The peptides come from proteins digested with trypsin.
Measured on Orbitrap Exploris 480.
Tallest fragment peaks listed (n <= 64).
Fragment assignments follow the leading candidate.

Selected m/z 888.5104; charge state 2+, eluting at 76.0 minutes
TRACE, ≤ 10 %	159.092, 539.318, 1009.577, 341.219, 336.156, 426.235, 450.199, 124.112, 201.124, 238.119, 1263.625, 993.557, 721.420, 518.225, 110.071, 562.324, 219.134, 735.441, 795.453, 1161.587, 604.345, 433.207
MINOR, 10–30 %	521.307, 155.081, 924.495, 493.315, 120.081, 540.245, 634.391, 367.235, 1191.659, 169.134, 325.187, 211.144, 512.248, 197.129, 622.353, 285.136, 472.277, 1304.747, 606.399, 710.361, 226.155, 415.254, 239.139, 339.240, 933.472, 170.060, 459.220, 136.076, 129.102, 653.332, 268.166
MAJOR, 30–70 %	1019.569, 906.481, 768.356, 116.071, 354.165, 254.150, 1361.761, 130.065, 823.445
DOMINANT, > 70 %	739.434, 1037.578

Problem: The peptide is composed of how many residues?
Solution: It has 17 residues.

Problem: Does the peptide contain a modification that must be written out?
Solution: No, none to report.

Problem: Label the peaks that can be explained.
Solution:
- y2 +LS, 219.134
- y4 +PV, 415.254
- y5 +G, 472.277
- y8 +PGI, 739.434
- b2 +HF, 285.136
- b6, 710.361
- b7 +I, 823.445
- b8 +T, 924.495
- b9 +I, 1037.578
- b11 +PG, 1191.659
- b12 +I, 1304.747
- b13 +G, 1361.761
- y2-H2O, 201.124
- y8-H2O, 721.420
- b8-H2O, 906.481
- b9-H2O, 1019.569
- a7, 795.453
- internal PG, 155.081
- internal PV-CO, 169.134
- internal PV, 197.129
- internal IP, 211.144
- internal GPV, 254.150
- internal IPG, 268.166
- internal PGIG, 325.187
- internal IGPV, 367.235
- internal PNTL, 426.235
- internal PGIGPV, 521.307
- internal PNTLI, 539.318
- imm(H), 110.071
- imm(F), 120.081

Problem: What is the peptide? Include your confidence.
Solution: HFPNTLITIPGIGPVLS (secure, 99%)